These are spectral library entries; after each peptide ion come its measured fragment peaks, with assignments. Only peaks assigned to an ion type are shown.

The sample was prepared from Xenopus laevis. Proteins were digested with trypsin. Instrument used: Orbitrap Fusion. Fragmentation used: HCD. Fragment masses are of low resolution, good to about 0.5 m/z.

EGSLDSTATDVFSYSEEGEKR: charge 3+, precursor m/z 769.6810
136.05:34 immonium Y
175.11:36 y1
256.03:37 b3-H2O
274.08:31 b3
303.15:100 y2
773.97:58 y13^2+
809.49:32 y14^2+
834.31:57 y7
835.37:37 y7 isotope
860.13:53 y15^2+
903.64:89 y16^2+
961.42:82 y17^2+
997.39:48 y8
1084.39:77 y9
1085.40:58 y9 isotope
1231.52:82 y10
Chance of being right: 99%

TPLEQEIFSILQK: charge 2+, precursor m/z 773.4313
120.25:33 immonium F
129.07:100 y1-H2O
147.06:44 y1
312.09:50 b3
388.25:54 y3
441.18:45 b4
588.34:25 y5
723.05:41 y12^2+
735.41:38 y6
764.53:25 parent-H2O^2+
977.64:33 y8
1027.59:28 b9-H2O
1105.61:41 y9
1106.50:27 y9 isotope
Chance of being right: 99%